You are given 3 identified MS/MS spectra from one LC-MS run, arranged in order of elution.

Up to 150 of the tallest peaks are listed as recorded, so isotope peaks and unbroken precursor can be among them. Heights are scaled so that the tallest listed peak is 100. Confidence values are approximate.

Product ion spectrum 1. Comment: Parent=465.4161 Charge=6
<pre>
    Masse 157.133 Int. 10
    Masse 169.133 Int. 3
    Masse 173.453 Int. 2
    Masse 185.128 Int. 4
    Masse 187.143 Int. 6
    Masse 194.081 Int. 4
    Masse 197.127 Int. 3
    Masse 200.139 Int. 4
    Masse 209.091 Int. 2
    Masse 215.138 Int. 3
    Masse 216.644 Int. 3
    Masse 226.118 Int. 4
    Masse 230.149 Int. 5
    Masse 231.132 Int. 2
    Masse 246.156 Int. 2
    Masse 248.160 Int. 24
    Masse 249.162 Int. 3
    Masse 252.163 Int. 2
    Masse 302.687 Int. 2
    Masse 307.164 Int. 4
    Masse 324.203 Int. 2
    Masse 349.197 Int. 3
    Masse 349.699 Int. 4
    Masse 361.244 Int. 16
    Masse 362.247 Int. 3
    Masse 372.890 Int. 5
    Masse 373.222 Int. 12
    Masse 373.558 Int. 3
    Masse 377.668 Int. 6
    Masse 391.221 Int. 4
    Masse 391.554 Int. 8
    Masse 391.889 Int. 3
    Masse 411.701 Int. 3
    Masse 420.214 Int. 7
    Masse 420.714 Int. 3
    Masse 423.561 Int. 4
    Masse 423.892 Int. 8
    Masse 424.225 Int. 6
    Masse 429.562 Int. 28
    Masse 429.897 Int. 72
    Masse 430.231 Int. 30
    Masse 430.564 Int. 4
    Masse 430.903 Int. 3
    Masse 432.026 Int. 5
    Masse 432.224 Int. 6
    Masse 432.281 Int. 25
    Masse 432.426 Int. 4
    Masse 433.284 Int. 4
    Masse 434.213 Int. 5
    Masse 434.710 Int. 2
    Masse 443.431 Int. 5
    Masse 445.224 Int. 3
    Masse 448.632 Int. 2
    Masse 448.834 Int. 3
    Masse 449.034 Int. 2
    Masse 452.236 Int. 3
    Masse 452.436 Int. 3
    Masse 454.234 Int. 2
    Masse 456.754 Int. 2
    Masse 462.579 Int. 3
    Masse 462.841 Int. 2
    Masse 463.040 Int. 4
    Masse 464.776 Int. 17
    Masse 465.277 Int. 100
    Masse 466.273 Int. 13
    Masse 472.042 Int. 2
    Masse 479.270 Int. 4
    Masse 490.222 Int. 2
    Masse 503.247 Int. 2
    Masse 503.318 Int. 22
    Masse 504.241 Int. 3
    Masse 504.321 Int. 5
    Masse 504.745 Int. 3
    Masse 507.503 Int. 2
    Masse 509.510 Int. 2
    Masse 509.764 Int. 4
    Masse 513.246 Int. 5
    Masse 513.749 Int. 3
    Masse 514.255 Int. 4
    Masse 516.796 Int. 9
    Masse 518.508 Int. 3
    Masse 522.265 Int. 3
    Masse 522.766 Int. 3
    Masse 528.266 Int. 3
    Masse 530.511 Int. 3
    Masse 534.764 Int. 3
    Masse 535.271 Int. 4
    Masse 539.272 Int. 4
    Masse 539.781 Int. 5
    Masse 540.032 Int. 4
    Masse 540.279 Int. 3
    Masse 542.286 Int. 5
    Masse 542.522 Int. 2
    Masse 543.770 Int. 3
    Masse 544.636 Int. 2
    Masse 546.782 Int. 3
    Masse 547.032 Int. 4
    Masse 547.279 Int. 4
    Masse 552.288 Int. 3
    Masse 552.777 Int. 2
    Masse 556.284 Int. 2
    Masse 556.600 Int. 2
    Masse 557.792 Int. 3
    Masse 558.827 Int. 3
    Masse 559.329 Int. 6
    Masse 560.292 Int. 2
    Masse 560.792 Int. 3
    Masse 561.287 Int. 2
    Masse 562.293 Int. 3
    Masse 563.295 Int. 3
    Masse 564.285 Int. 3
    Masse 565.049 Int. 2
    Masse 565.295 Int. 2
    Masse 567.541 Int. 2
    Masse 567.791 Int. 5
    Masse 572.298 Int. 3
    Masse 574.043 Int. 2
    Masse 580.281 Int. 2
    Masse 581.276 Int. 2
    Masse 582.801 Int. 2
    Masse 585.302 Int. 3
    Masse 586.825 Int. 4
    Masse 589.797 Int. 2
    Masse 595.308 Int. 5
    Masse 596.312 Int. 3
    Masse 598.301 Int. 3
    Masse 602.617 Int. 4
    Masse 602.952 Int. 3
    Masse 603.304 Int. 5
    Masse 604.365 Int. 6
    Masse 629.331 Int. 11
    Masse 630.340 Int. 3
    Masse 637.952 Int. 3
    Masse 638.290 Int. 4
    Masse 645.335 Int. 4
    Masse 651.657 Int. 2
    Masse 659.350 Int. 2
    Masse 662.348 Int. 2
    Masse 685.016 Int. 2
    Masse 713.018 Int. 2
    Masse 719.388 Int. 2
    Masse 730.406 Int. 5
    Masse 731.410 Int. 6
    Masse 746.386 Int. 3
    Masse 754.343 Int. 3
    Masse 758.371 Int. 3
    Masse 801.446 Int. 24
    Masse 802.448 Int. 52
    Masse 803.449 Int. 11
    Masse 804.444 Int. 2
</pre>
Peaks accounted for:
* 248.160 = y(2)+ +TK
* 361.244 = y(3)+ +I
* 432.281 = y(4)+ +A
* 216.644 = y(4)++
* 503.318 = y(5)+ +A
* 252.163 = y(5)++
* 604.365 = y(6)+ +T
* 302.687 = y(6)++
* 479.270 = b(4)+
* 377.668 = b(6)++ +C[+58.0055]N
* 434.213 = b(7)++ +I
* 513.246 = b(9)++ +GT
* 598.301 = b(11)++ +IG
* 230.149 = y(2)-H2O+
* 231.132 = y(2)-NH3+
* 226.118 = b(2)-NH3+
* 324.203 = b(3)-H2O+
* 504.241 = b(9)-H2O++
* 462.579 = precursor-NH3^6
* 249.162 = y(2)+ isotope
* 362.247 = y(3)+ isotope
* 433.284 = y(4)+ isotope
* 434.710 = b(7)++ isotope
* 504.321 = y(5)+ isotope
* 504.745 = b(9)-H2O++ isotope
* 513.749 = b(9)++ isotope
Rank 1: NKVHC[+58.0055]NIGTIGHVDHGKTTLTAAITK
Conf.: very likely

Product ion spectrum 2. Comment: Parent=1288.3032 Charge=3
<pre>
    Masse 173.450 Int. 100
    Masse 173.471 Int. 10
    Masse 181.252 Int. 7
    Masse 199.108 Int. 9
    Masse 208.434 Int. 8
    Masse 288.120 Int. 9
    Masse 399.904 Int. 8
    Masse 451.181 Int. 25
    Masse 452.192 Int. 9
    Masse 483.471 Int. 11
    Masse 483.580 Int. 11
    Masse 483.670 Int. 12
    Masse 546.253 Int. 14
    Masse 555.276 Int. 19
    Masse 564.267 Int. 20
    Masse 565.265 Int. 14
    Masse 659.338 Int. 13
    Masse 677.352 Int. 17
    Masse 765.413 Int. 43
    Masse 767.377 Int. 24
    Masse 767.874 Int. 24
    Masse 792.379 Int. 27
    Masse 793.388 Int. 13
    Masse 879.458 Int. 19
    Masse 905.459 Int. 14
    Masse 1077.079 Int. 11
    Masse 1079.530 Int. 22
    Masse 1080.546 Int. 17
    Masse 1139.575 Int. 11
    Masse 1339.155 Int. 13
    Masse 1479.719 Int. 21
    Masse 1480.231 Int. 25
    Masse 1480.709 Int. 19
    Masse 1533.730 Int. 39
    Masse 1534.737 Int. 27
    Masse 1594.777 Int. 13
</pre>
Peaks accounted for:
* 555.276 = y(5)+
* 765.413 = y(7)+ +PI
* 879.458 = y(8)+ +N
* 1079.530 = y(10)+ +AE
* 1533.730 = y(14)+
* 767.377 = y(14)++
* 1479.719 = y(30)++
* 288.120 = b(3)+ +TAD
* 451.181 = b(4)+ +Y
* 564.267 = b(5)+ +I
* 677.352 = b(6)+ +I
* 792.379 = b(7)+ +D
* 905.459 = b(8)+ +I
* 546.253 = b(5)-H2O+
* 659.338 = b(6)-H2O+
* 199.108 = internal TP
* 565.265 = b(5)+ isotope
* 767.874 = y(14)++ isotope
* 793.388 = b(7)+ isotope
* 1480.231 = y(30)++ isotope
* 1534.737 = y(14)+ isotope
Rank 1: TADYIIDIGPEGGDKGGTVIAQGTPEEVAENPISYTGK
Conf.: very likely
Elemental formula: C168H264N42O62 | Calculated monoisotopic mass: 3861.8796 Da | Mass error: +2.1 ppm | Cleavages seen: 11 of 37 | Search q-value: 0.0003

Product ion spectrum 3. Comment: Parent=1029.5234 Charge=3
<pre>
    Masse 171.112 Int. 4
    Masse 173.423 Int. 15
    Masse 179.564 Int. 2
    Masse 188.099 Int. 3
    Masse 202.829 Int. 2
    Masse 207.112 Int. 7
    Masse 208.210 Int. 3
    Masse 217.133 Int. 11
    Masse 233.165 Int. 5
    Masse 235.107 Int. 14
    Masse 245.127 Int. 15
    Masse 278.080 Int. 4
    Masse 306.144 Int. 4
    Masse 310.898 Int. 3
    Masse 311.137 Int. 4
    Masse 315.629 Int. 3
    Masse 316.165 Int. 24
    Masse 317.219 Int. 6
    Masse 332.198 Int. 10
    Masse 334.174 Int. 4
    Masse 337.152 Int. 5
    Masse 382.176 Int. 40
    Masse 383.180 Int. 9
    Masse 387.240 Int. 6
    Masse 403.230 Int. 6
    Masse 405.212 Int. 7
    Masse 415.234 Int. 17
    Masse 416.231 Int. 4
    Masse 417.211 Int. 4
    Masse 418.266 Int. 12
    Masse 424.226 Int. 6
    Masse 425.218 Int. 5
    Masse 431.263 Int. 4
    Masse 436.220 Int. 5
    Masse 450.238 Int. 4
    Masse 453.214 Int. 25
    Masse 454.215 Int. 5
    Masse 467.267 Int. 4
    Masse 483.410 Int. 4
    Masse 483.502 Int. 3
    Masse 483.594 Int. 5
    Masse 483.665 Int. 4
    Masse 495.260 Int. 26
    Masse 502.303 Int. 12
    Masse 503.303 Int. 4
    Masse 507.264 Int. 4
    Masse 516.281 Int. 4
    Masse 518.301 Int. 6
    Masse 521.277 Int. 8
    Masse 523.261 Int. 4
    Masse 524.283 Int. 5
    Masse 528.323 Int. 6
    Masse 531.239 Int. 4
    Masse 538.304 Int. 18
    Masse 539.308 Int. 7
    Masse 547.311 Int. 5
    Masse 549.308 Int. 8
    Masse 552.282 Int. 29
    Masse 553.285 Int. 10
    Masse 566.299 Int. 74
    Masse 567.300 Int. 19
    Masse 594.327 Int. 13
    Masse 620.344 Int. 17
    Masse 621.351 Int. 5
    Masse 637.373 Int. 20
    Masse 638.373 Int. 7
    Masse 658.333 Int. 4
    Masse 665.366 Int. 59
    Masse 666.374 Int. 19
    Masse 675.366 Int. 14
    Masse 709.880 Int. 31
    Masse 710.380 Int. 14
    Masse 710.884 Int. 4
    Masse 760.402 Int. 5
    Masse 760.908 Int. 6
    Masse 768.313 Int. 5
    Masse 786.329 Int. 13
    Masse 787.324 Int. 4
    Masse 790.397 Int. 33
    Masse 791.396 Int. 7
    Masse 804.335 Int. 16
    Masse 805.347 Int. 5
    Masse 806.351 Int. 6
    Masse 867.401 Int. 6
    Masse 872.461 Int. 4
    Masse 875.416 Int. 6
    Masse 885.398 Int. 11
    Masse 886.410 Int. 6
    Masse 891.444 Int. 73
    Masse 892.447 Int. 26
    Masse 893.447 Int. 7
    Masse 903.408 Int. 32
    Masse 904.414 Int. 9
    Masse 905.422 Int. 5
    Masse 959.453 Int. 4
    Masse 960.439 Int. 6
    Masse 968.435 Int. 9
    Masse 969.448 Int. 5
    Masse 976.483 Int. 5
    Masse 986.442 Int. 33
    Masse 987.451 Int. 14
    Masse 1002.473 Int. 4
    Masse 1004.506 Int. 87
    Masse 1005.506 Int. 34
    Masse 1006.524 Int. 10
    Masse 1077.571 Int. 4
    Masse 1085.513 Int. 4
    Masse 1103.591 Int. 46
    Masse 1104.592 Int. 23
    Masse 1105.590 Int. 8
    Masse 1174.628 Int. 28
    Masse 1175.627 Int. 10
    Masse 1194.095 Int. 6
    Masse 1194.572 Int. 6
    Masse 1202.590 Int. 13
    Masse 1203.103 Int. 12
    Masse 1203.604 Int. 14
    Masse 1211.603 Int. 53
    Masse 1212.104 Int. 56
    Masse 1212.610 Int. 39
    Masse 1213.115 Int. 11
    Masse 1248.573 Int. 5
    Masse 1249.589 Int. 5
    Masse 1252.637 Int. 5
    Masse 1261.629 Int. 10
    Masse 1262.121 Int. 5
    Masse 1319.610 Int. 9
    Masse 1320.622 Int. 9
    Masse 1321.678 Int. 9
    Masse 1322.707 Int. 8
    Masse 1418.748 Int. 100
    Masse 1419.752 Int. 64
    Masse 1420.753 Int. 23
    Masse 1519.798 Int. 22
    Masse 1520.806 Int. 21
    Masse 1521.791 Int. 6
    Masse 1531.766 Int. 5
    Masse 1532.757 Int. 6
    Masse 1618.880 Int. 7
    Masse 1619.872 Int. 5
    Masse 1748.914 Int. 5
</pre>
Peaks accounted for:
* 317.219 = y(3)+ +GIK
* 418.266 = y(4)+ +T
* 547.311 = y(5)+ +E
* 675.366 = y(6)+ +Q
* 790.397 = y(7)+ +D
* 891.444 = y(8)+ +T
* 1103.591 = y(10)+ +VI
* 1174.628 = y(11)+ +A
* 1321.678 = y(12)+ +F
* 1418.748 = y(13)+ +P
* 709.880 = y(13)++
* 1519.798 = y(14)+ +T
* 760.402 = y(14)++
* 1618.880 = y(15)+ +V
* 1211.603 = y(24)++
* 235.107 = b(2)+ +AY
* 382.176 = b(3)+ +F
* 495.260 = b(4)+ +I
* 566.299 = b(5)+ +A
* 665.366 = b(6)+ +V
* 1252.637 = b(13)+
* 658.333 = y(6)-NH3+
* 1202.590 = y(24)-H2O++
* 207.112 = a(2)+
* 467.267 = a(4)+
* 538.304 = a(5)+
* 637.373 = a(6)+
* 171.112 = internal AV
* 217.133 = internal PF-CO
* 245.127 = internal PF
* 311.137 = internal YF
* 316.165 = internal PFA
* 332.198 = internal FIA
* 415.234 = internal PFAV
* 417.211 = internal TPFA
* 424.226 = internal YFI
* 431.263 = internal FIAV
* 531.239 = internal PTSSGT
* 383.180 = b(3)+ isotope
* 539.308 = a(5)+ isotope
* 567.300 = b(5)+ isotope
* 638.373 = a(6)+ isotope
* 666.374 = b(6)+ isotope
* 710.380 = y(13)++ isotope
* 710.884 = y(13)++ 2nd isotope
* 760.908 = y(14)++ isotope
* 791.396 = y(7)+ isotope
* 892.447 = y(8)+ isotope
* 893.447 = y(8)+ 2nd isotope
* 1104.592 = y(10)+ isotope
* 1105.590 = y(10)+ 2nd isotope
* 1175.627 = y(11)+ isotope
* 1212.104 = y(24)++ isotope
* 1212.610 = y(24)++ 2nd isotope
* 1213.115 = y(24)++ 3rd isotope
* 1419.752 = y(13)+ isotope
* 1420.753 = y(13)+ 2nd isotope
* 1520.806 = y(14)+ isotope
* 1619.872 = y(15)+ isotope
Rank 1: AYFIAVPTSSGTGSEVTPFAVITDQETGIK
Conf.: near certain
Elemental formula: C139H216N32O47 | Calculated monoisotopic mass: 3085.5496 Da | Mass error: -0.4 ppm | Cleavages seen: 18 of 29 | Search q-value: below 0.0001

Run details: Anaerobic cultures treated 4 h with 50 µM urolithin M6 or DMSO; cells pelleted, PBS-washed, sonicated in Tris/NaCl lysis buffer with protease inhibitors; soluble proteins analysed by untargeted LC-MS/MS on an Orbitrap Fusion. Experimental condition: material: cell lysate; treatment: vehicle (DMSO); time: 4 h. The digestion used trypsin. Data acquired on Orbitrap Fusion.